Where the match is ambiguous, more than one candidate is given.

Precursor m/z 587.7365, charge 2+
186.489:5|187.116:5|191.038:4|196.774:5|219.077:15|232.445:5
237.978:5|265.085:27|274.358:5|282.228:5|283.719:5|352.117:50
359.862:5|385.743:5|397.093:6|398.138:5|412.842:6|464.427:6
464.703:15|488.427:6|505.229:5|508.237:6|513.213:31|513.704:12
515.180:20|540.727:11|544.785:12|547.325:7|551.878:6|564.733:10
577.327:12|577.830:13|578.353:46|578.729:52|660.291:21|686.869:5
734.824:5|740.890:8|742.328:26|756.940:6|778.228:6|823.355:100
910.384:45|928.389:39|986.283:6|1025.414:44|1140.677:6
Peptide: DMWRAYSDM [confident, 99%]
Chemical formula: C50H71N13O16S2
Monoisotopic mass: 1173.4583 Da
Error: +0.1 ppm
Share of listed intensity explained: 61%
Bonds covered: 5 of 8
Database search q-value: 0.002
Observed mass: 1173.458 Da
Fragment assignments: [(823.355, "b6"), (578.729, "prec-H2O^2"), (352.117, "y3"), (910.384, "b7"), (1025.414, "b8"), (928.389, "y7"), (513.213, "b8^2"), (265.085, "y2"), (660.291, "b5"), (515.180, "y4"), (464.703, "y7^2"), (219.077, "a2")]

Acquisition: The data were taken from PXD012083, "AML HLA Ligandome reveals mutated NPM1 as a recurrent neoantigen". Organism: Homo sapiens. Cell lysis, HLA class I capture with W6/32 or HLA-DR capture with L243 on Protein A Sepharose, acetic acid elution, MWCO filtration, C18 StageTip desalting; nanoLC-MS/MS on in-house C18 columns, Orbitrap Elite (patients) or Fusion Lumos (cell lines). Experimental condition: material: peripheral blood mononuclear cells; clinical group: acute myeloid leukemia; extract: HLA-bound peptides (immunoprecipitation). No protease digestion was performed before the peptides were measured. For these spectra the fragmentation method was CID.